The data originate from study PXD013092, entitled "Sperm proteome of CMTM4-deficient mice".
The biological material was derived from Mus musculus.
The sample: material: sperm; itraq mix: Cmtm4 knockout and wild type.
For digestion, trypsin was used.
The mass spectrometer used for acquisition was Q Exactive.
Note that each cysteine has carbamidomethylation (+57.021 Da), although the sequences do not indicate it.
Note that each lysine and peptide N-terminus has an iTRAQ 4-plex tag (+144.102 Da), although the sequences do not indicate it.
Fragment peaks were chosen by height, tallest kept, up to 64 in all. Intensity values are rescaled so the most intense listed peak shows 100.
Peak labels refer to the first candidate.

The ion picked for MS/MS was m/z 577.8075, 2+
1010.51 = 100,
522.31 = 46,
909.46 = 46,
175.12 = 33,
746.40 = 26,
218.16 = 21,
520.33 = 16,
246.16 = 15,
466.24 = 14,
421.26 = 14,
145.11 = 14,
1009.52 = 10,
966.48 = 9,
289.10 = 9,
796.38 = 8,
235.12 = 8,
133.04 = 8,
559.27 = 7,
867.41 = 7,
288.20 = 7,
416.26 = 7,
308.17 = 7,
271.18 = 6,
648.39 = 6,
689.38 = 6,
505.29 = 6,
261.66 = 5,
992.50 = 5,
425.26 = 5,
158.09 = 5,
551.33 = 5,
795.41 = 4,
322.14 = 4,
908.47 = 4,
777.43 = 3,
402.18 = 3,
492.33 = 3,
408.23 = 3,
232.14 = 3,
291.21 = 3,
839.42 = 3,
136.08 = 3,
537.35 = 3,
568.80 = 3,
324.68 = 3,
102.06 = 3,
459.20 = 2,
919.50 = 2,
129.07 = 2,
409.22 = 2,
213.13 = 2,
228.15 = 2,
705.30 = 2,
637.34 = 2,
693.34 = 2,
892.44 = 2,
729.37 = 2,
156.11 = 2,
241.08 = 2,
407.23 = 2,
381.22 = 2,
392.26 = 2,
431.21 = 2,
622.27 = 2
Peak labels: immonium C(cam) at 133.04; immonium Y at 136.08; intact tag at 145.11; y1-NH3 at 158.09; y1 at 175.12; a1 at 218.16; b1 at 246.16; y2-NH3 at 271.18; y2 at 288.20; int(CGA) at 289.10; a2 at 381.22; int(ICGA) at 402.18; b2 at 409.22; y4 at 416.26; b3 at 466.24; y5-NH3 at 559.27; p-H2O++ at 568.80; y6 at 689.38; y7-NH3 at 729.37; y7 at 746.40; b6 at 796.38; a7 at 839.42; b7 at 867.41; y8-NH3 at 892.44; y8 at 909.46
Top hit: TYGICGAIR (prob. 0.99)
Modifications: only the fixed ones | Chemical formula: C47[13C]3H83N14[15N]O14S | Monoisotopic mass: 1153.6036 Da | Mass error: -2.7 ppm | Explained intensity: 46% | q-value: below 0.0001 | Residues the ladder does not order: I4-C5